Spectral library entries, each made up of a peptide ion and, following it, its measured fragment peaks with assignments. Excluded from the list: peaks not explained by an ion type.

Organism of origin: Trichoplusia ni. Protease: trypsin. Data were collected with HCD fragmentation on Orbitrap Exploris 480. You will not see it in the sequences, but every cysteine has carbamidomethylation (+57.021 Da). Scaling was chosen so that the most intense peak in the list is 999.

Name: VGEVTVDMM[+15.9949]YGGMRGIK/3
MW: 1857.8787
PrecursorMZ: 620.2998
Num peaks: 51
129.1022 299 a2+
130.0863 127 y1-NH3+
136.0755 102 immonium Y
147.1126 235 y1+
157.0970 833 b2+
159.0765 76 internal GE-CO
173.1282 530 internal VT-CO
183.1126 208 internal VT-H2O
187.0711 441 internal GE
201.1231 538 internal VT
229.1180 124 internal EV
258.1444 179 a3+
286.1395 999 b3+
316.1503 347 internal TVD
357.2130 139 a4+
385.2086 82 b4+
387.1869 196 internal GEVT
394.1095 67 internal DMM[+15.9949]
415.2173 67 internal VTVD
447.1889 66 internal TVDM
468.2445 123 b5-H2O+
514.7527 86 y9++
548.2748 135 y10-CH4SO++
580.2746 321 y10++
605.7881 319 y11-CH4SO++
637.7879 475 y11++
655.3229 169 y12-CH4SO++
661.3836 120 y6+
687.3217 360 y12++
705.8472 484 y13-CH4SO++
718.4029 469 y7+
728.8385 83 y13-H2O++
737.8461 722 y13++
755.3816 231 y14-CH4SO++
787.3802 319 y14++
819.8967 64 y15-CH4SO++
848.4122 370 y16-CH4SO++
851.8995 73 y15++
871.4064 86 y16-H2O++
880.4120 490 y16++
881.4709 492 y8+
964.5026 283 y9-CH4SO+
1028.5021 297 y9+
1095.5449 181 y10-CH4SO+
1159.5414 230 y10+
1210.5690 379 y11-CH4SO+
1274.5671 531 y11+
1309.6350 93 y12-CH4SO+
1373.6364 179 y12+
1410.6826 80 y13-CH4SO+
1474.6869 102 y13+
Estimated confidence: 95%

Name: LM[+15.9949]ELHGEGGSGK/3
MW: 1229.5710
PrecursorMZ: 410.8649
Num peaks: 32
129.1022 695 y1-H2O+
130.0862 356 y1-NH3+
147.1127 340 y1+
186.1234 105 y2-H2O+
197.1282 171 b2-CH4SO+
204.1340 251 y2+
249.0902 105 internal M[+15.9949]E-CO
251.1498 97 internal LH
259.0738 60 internal M[+15.9949]E-H2O
261.1266 94 b2+
277.0851 199 internal M[+15.9949]E
291.1658 114 y3+
326.1714 85 b3-CH4SO+
348.1872 67 y4+
362.1816 81 internal ELH-H2O
364.6694 848 y8++
380.1927 113 internal ELH
389.5298 208 p-CH4SO+++
390.1696 246 b3+
405.2089 367 y5+
421.2118 212 y9++
476.7272 190 y10-H2O++
485.7331 142 y10++
516.2399 52 y6-H2O+
527.2531 458 y11-CH4SO++
534.2517 135 y6+
559.2504 412 y11++
573.2636 92 y7-H2O+
591.2731 999 y7+
710.3194 64 y8-H2O+
728.3325 605 y8+
841.4144 160 y9+
Estimated confidence: 99%